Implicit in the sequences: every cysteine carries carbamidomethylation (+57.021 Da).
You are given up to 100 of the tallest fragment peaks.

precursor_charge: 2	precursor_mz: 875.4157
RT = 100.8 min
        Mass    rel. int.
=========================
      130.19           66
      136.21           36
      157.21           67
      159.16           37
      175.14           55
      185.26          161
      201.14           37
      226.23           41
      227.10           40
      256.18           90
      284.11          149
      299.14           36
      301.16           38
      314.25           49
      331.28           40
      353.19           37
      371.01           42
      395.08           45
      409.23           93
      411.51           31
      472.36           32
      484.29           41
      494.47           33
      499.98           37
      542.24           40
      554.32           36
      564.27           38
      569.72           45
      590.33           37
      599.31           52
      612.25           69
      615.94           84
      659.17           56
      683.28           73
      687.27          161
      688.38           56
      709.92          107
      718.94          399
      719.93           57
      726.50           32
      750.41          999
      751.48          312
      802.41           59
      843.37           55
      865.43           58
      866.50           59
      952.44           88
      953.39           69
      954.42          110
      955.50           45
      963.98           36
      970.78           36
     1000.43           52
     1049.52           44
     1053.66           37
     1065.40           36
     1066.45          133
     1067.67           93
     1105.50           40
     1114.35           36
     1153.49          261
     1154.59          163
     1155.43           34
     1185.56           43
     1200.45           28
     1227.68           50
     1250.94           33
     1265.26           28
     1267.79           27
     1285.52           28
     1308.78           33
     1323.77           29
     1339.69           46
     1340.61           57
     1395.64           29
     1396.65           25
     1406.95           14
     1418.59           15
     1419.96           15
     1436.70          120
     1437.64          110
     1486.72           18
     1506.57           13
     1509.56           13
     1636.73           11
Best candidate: LAEPWSNSDPPFSFR, probability 99%
Calculated mass: 1748.8158 Da
Share of listed intensity explained: 53%
Backbone bonds with an ion: 11 of 14
Organism: Danio rerio
Precursor neutral mass: 1748.817 Da
Peaks accounted for: 159.16 immonium W | 175.14 y_1 | 185.26 b_2 | 314.25 b_3 | 409.23 y_3 | 709.92 y_12-H2O++ | 718.94 y_12++ | 750.41 y_6 | 751.48 y_6 iso1 | 865.43 y_7 | 866.50 p-H2O++ | 952.44 y_8 | 1000.43 b_9 | 1049.52 y_9-NH3 | 1066.45 y_9 | 1153.49 y_10 | 1154.59 y_10 iso1 | 1339.69 y_11 | 1418.59 y_12-H2O | 1436.70 y_12 | 1437.64 y_12 iso1 | 1636.73 y_14

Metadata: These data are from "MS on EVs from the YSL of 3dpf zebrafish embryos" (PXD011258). Sample: Danio rerio. Conditions of this sample: material: extracellular vesicles. The peptides result from digestion with trypsin. Measured on LTQ Orbitrap (HCD). Fragment m/z values are accurate only to about 0.5.